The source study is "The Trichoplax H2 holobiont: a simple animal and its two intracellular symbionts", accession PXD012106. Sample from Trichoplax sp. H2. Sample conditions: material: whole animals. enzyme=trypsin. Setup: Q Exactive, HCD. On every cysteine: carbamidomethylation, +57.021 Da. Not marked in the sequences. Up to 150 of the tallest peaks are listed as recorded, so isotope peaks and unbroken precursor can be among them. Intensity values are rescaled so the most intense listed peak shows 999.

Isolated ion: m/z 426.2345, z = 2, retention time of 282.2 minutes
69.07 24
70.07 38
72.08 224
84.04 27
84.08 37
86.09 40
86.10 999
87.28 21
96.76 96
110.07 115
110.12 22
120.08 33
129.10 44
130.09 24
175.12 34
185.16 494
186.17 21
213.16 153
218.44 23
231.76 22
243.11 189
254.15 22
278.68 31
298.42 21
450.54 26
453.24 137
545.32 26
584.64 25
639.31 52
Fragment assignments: 243.11 [y2 +HS], 453.24 [y4 +PL], 639.31 [y6 +AD], 213.16 [b2 +IV], 185.16 [a2], 70.07 [imm. P], 72.08 [imm. V], 86.10 [imm. L/I], 110.07 [imm. H], 186.17 [a2 isotope]
Ranking:
- IVADPLHS, 75%